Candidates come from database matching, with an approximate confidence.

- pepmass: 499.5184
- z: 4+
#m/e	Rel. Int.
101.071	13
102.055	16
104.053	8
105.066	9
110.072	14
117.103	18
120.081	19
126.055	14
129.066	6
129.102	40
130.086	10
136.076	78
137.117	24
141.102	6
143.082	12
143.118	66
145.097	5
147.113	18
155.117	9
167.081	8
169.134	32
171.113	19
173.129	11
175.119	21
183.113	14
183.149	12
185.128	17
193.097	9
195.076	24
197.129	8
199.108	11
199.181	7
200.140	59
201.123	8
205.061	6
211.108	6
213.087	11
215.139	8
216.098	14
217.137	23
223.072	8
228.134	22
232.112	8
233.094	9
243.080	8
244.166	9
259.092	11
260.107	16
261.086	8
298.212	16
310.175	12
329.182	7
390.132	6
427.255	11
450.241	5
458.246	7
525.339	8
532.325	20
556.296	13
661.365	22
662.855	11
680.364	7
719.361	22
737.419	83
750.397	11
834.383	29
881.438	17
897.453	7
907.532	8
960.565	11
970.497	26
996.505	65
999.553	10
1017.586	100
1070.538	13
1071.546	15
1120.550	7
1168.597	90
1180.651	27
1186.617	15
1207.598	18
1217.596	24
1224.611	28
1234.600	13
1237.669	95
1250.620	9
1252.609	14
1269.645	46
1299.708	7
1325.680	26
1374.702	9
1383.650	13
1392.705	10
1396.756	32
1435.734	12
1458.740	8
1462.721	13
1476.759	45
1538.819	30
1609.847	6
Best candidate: no reliable match

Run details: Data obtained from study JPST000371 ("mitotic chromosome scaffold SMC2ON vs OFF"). The sample was taken from Gallus gallus. Recorded for this sample: material: mitotic chromosome scaffold; silac mix: SMC2 on versus SMC2 off. Cleaved with trypsin. Instrument of acquisition: LTQ Orbitrap Velos.